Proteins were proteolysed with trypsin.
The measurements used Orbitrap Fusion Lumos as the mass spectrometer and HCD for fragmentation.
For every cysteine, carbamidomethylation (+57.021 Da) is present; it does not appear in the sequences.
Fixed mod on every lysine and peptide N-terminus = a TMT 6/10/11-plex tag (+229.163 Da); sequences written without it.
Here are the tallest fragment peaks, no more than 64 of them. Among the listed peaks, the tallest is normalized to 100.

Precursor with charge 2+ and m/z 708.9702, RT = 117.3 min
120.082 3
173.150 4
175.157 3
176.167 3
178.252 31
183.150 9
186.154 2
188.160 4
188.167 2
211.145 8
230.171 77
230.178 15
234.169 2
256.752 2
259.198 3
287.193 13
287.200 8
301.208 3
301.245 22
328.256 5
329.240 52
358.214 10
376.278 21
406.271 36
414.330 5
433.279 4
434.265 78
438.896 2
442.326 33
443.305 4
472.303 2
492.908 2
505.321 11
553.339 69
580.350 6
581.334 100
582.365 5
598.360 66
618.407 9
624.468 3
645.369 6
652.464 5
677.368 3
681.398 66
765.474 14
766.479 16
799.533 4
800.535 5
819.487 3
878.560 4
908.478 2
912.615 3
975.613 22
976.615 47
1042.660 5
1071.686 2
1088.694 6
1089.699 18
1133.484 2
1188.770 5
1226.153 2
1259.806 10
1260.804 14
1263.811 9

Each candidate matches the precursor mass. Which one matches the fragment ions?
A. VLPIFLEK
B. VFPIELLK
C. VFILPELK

A, peptide VLPIFLEK. Ion matches (b and y): 12 for A, 3 for B and 5 for C.

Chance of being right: 0.99
Peak assignments:
120.082	F immonium
230.171	tag ion
301.245	a1
329.240	b1
358.214	int PIF
376.278	y1
414.330	a2
442.326	b2
505.321	y2
618.407	y3
624.468	a4
652.464	b4
765.474	y4
799.533	b5
878.560	y5
912.615	b6
975.613	y6
1088.694	y7